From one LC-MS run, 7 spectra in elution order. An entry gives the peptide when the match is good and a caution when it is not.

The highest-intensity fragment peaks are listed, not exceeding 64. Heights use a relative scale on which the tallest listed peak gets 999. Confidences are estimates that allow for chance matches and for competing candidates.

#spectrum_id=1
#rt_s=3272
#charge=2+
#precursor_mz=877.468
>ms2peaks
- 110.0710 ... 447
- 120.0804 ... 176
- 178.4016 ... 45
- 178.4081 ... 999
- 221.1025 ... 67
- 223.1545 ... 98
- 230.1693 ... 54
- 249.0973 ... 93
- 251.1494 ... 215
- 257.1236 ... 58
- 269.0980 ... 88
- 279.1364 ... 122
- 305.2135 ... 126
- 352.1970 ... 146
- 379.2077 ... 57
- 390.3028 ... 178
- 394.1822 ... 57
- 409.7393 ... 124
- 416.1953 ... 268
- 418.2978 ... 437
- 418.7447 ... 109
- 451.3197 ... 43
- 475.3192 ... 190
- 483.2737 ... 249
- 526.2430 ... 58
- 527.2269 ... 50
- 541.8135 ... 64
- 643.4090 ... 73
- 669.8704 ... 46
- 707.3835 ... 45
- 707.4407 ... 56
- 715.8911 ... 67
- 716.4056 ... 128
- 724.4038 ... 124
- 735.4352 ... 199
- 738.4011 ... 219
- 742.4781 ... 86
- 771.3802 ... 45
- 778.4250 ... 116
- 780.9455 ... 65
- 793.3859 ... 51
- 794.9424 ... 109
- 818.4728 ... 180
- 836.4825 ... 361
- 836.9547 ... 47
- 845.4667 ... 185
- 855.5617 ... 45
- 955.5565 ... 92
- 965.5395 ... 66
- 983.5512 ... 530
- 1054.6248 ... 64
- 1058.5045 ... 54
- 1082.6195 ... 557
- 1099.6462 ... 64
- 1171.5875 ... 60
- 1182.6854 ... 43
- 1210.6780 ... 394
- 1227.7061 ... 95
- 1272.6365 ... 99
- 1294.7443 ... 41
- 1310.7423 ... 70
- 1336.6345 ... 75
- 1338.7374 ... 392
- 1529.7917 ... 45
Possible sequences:
1. [TMTpro]-IGPYTFVQQHLM[Oxidation]	0.99
Peak assignments:
| m/z | ion |
|---|---|
| 110.0710 | imm H |
| 120.0804 | imm F |
| 223.1545 | HL-CO internal |
| 251.1494 | HL internal |
| 257.1236 | QQ internal |
| 279.1364 | y2 |
| 305.2135 | cleaved tag |
| 352.1970 | y3-CH4SO |
| 379.2077 | QHL internal |
| 390.3028 | a1 |
| 394.1822 | QQH internal |
| 416.1953 | y3 |
| 418.2978 | b1 |
| 475.3192 | b2 |
| 526.2430 | y4-H2O |
| 527.2269 | y4-NH3 |
| 707.3835 | y6-CH4SO |
| 707.4407 | a4 |
| 735.4352 | b4 |
| 738.4011 | b10²⁺ |
| 771.3802 | y6 |
| 794.9424 | b11²⁺ |
| 818.4728 | b5-H2O |
| 836.4825 | b5 |
| 845.4667 | precursor-CH4SO²⁺ |
| 955.5565 | a6 |
| 965.5395 | b6-H2O |
| 983.5512 | b6 |
| 1054.6248 | a7 |
| 1082.6195 | b7 |
| 1182.6854 | a8 |
| 1210.6780 | b8 |
| 1272.6365 | y11-CH4SO |
| 1310.7423 | a9 |
| 1336.6345 | y11 |
| 1338.7374 | b9 |

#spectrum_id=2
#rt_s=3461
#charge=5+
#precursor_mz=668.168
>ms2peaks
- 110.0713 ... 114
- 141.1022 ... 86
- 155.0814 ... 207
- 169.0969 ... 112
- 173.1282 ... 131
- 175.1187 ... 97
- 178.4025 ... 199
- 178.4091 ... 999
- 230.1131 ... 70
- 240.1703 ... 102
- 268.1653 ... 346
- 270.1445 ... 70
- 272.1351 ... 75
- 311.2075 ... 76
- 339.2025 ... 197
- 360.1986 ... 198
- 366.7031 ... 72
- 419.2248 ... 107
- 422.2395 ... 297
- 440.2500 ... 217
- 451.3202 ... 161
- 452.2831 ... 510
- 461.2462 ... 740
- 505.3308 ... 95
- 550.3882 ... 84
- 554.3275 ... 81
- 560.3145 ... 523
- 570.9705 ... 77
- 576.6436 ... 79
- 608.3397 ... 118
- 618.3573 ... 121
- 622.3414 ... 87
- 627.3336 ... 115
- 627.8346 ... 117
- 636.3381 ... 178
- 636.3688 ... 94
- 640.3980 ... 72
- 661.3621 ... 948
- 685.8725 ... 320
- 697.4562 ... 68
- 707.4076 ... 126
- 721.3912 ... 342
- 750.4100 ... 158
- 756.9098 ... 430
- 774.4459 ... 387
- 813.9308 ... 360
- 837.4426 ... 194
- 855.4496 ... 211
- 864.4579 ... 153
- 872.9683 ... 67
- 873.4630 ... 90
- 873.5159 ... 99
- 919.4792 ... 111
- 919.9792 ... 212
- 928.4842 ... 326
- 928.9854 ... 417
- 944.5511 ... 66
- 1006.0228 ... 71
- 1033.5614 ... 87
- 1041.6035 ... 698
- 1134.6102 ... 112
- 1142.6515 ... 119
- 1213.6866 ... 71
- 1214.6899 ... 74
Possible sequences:
1. [TMTpro]-FPSNSPVTHVAANTQPGLATPAVITVTANR as its M+1 isotope	0.99
Peak assignments:
| m/z | ion |
|---|---|
| 110.0713 | imm H |
| 141.1022 | PA-CO internal |
| 155.0814 | PG internal |
| 169.0969 | PA internal |
| 175.1187 | y1 |
| 230.1131 | TQ internal |
| 268.1653 | PGL internal |
| 270.1445 | ATP internal |
| 272.1351 | y2-NH3 |
| 339.2025 | PGLA internal |
| 360.1986 | y3 |
| 440.2500 | PGLAT internal |
| 452.2831 | b1 |
| 461.2462 | y4 |
| 560.3145 | y5 |
| 618.3573 | b3-H2O |
| 627.3336 | b9-H2O²⁺ |
| 627.8346 | b9-H2O²⁺ iso1 |
| 636.3381 | b9²⁺ |
| 636.3688 | b3 |
| 661.3621 | y6 |
| 685.8725 | b10²⁺ |
| 721.3912 | b11²⁺ |
| 750.4100 | b4 |
| 756.9098 | b12²⁺ |
| 774.4459 | y7 |
| 813.9308 | b13²⁺ |
| 837.4426 | b5 |
| 855.4496 | b14-H2O²⁺ |
| 864.4579 | b14²⁺ |
| 873.5159 | y8 |
| 919.4792 | b15-H2O²⁺ |
| 919.9792 | b15-NH3²⁺ |
| 928.4842 | b15²⁺ |
| 928.9854 | b15²⁺ iso1 |
| 944.5511 | y9 |
| 1033.5614 | b7 |
| 1041.6035 | y10 |
| 1134.6102 | b8 |
| 1142.6515 | y11 |
| 1213.6866 | y12 |
| 1214.6899 | y12 iso1 |

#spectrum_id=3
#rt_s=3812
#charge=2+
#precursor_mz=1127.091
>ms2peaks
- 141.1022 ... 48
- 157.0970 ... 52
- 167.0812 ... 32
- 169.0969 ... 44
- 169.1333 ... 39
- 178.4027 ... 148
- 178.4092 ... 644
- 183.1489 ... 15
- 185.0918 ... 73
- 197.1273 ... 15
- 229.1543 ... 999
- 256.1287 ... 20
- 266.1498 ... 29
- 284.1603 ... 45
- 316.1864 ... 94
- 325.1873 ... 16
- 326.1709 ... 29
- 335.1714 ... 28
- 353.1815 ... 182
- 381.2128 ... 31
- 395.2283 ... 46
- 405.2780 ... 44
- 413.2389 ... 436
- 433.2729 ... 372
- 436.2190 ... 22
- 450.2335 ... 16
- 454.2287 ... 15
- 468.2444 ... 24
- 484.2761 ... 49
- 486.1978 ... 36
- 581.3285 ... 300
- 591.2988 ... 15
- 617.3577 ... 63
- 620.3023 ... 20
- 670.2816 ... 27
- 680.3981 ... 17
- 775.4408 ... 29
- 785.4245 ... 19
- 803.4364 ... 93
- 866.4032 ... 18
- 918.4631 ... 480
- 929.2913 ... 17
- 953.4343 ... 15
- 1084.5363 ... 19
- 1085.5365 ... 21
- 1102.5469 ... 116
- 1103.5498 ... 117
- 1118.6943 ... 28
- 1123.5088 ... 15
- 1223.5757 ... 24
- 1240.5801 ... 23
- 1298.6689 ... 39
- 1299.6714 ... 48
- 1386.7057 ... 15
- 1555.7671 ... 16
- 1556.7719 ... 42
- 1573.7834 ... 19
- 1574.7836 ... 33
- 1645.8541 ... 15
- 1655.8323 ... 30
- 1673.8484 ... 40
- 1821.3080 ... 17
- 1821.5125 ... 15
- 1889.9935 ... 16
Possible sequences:
1. [TMTpro]-QPSWDPSPVSSTVPAPSPL	0.99
Peak assignments:
| m/z | ion |
|---|---|
| 141.1022 | PA-CO internal |
| 157.0970 | PS-CO internal |
| 167.0812 | PS-H2O internal |
| 169.0969 | PA internal |
| 169.1333 | PV-CO internal |
| 185.0918 | PS internal |
| 197.1273 | PV internal |
| 229.1543 | y2 |
| 256.1287 | APS internal |
| 266.1498 | PAP internal |
| 284.1603 | SPV internal |
| 316.1864 | y3 |
| 353.1815 | PAPS internal |
| 381.2128 | PSPV internal |
| 395.2283 | y4-H2O |
| 405.2780 | a1 |
| 413.2389 | y4 |
| 433.2729 | b1 |
| 450.2335 | PAPSP internal |
| 468.2444 | PSPVS internal |
| 484.2761 | y5 |
| 486.1978 | PSWD internal |
| 581.3285 | y6 |
| 617.3577 | b3 |
| 670.2816 | PSWDPS internal |
| 680.3981 | y7 |
| 775.4408 | a4 |
| 785.4245 | b4-H2O |
| 803.4364 | b4 |
| 918.4631 | b5 |
| 1084.5363 | b7-H2O |
| 1085.5365 | b7-H2O iso1 |
| 1102.5469 | b7 |
| 1103.5498 | b7 iso1 |
| 1298.6689 | b9 |
| 1299.6714 | b9 iso1 |
| 1555.7671 | b12-H2O |
| 1573.7834 | b12 |
| 1574.7836 | b12 iso1 |
| 1655.8323 | b13-NH3 |

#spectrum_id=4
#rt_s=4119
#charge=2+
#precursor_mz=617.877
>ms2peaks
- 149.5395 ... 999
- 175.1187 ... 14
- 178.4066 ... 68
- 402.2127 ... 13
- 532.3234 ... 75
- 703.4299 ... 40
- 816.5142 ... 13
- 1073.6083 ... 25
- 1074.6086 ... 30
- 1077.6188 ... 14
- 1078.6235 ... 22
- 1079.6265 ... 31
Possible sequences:
1. [TMTpro]-GLLDLPFR	0.90
Peak assignments:
| m/z | ion |
|---|---|
| 175.1187 | y1 |
| 402.2127 | y3-NH3 |
| 532.3234 | y4 |
| 703.4299 | b4 |
| 816.5142 | b5 |

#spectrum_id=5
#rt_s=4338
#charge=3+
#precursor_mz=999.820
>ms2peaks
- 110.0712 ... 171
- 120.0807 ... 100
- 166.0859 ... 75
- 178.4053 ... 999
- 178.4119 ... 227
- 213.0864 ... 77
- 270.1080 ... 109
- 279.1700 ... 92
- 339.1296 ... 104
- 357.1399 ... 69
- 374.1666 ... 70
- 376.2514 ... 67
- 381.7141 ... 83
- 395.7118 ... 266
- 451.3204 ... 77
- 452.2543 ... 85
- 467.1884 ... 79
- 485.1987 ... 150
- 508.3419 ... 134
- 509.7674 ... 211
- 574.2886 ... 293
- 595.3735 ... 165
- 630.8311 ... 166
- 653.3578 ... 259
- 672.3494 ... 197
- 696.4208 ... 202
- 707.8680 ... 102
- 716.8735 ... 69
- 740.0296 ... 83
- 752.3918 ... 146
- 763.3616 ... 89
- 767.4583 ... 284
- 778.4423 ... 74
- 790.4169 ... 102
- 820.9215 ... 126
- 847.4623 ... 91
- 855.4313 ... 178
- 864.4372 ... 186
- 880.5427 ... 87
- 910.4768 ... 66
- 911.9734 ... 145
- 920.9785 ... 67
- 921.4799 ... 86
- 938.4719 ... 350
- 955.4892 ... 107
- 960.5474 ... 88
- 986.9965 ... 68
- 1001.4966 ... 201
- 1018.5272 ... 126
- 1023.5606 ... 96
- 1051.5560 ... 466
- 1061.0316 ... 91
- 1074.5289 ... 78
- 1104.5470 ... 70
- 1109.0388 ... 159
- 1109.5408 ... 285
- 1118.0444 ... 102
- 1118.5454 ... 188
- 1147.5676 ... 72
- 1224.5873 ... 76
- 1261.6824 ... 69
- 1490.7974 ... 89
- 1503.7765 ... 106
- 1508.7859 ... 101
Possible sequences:
1. [TMTpro]-AYNHLDELTAAHSLC[Carbamidomethyl]FSPDGSQLF	0.99
Peak assignments:
| m/z | ion |
|---|---|
| 110.0712 | imm H |
| 120.0807 | imm F |
| 166.0859 | y1 |
| 213.0864 | PD internal |
| 270.1080 | PDG internal |
| 279.1700 | y2 |
| 357.1399 | SPDG internal |
| 376.2514 | b1 |
| 395.7118 | b4²⁺ |
| 452.2543 | b5²⁺ |
| 485.1987 | PDGSQ internal |
| 509.7674 | b6²⁺ |
| 574.2886 | b7²⁺ |
| 630.8311 | b8²⁺ |
| 653.3578 | b3 |
| 672.3494 | b9-H2O²⁺ |
| 707.8680 | b10-H2O²⁺ |
| 716.8735 | b10²⁺ |
| 752.3918 | b11²⁺ |
| 763.3616 | y7 |
| 790.4169 | b4 |
| 820.9215 | b12²⁺ |
| 855.4313 | b13-H2O²⁺ |
| 864.4372 | b13²⁺ |
| 911.9734 | b14-H2O²⁺ |
| 920.9785 | b14²⁺ |
| 921.4799 | b14²⁺ iso1 |
| 1001.4966 | b6-NH3 |
| 1018.5272 | b6 |
| 1074.5289 | b16²⁺ |
| 1109.0388 | b17-H2O²⁺ |
| 1109.5408 | b17-NH3²⁺ |
| 1118.0444 | b17²⁺ |
| 1118.5454 | b17²⁺ iso1 |
| 1147.5676 | b7 |
| 1503.7765 | b11 |

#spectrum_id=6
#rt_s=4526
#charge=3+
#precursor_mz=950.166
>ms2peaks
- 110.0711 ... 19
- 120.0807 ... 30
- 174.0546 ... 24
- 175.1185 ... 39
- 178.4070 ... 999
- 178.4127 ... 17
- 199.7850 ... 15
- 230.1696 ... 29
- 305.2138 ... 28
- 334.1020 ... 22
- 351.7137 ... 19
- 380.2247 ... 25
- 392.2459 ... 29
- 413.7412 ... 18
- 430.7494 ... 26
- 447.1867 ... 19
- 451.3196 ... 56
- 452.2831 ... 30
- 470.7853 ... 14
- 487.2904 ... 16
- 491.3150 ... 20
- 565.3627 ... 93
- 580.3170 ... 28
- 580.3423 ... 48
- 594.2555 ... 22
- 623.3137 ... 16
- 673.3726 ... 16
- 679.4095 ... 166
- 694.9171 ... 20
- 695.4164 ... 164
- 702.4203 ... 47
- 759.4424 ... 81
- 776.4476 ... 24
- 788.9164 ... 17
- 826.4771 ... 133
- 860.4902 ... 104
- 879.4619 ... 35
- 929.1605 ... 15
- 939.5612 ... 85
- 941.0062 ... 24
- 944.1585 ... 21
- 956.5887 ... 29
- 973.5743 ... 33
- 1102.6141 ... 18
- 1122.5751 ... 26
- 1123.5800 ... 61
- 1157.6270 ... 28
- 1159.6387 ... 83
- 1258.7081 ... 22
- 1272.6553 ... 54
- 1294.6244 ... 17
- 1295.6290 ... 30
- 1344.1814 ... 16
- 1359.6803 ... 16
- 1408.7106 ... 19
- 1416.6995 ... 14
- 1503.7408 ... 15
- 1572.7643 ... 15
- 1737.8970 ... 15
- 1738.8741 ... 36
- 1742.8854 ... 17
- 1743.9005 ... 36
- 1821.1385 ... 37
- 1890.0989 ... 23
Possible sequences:
1. [TMTpro]-FGAVFLW[Dioxidation]DSGSSVGEITGHNK[TMTpro]	0.90
Peak assignments:
| m/z | ion |
|---|---|
| 110.0711 | imm H |
| 120.0807 | imm F |
| 305.2138 | cleaved tag |
| 334.1020 | W[Dioxidation]D internal |
| 351.7137 | y3²⁺ |
| 380.2247 | y4²⁺ |
| 430.7494 | y5²⁺ |
| 447.1867 | LW[Dioxidation]D internal |
| 451.3196 | y1 |
| 452.2831 | b1 |
| 487.2904 | y6²⁺ |
| 565.3627 | y2 |
| 580.3170 | y8²⁺ |
| 580.3423 | b3 |
| 594.2555 | FLW[Dioxidation]D internal |
| 673.3726 | y10²⁺ |
| 679.4095 | b4 |
| 702.4203 | y3 |
| 759.4424 | y4 |
| 788.9164 | y13²⁺ |
| 826.4771 | b5 |
| 860.4902 | y5 |
| 939.5612 | b6 |
| 944.1585 | precursor-H2O³⁺ |
| 973.5743 | y6 |
| 1102.6141 | y7 |
| 1157.6270 | b7 |
| 1159.6387 | y8 |
| 1258.7081 | y9 |
| 1272.6553 | b8 |
| 1359.6803 | b9 |
| 1416.6995 | b10 |
| 1503.7408 | b11 |
| 1572.7643 | b12-H2O |

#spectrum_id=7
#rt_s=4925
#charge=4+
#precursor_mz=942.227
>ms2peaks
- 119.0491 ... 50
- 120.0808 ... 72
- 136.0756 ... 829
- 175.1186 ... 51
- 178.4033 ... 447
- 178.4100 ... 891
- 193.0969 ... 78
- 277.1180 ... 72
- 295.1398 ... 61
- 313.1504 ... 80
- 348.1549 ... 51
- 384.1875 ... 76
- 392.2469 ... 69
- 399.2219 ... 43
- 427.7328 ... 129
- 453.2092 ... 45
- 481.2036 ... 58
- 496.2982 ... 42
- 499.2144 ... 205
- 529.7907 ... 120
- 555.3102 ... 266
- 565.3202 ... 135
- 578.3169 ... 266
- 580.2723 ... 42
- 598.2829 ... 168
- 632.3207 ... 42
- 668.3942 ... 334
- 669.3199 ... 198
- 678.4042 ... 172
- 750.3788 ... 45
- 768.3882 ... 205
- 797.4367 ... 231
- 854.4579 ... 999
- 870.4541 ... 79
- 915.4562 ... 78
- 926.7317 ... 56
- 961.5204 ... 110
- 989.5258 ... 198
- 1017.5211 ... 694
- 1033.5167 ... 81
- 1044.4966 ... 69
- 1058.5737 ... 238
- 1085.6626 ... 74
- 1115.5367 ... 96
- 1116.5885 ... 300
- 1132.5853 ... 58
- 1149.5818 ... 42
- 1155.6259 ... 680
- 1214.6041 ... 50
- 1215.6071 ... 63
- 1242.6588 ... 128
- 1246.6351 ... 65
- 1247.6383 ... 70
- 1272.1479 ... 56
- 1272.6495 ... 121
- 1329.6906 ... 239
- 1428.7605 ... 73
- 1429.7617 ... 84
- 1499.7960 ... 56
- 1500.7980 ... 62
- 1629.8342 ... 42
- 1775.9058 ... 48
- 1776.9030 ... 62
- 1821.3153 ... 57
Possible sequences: no confident match

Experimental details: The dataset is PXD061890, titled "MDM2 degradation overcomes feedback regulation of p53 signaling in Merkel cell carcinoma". This one is from Homo sapiens. The peptides result from digestion with trypsin. Acquired on Orbitrap Fusion Lumos with HCD.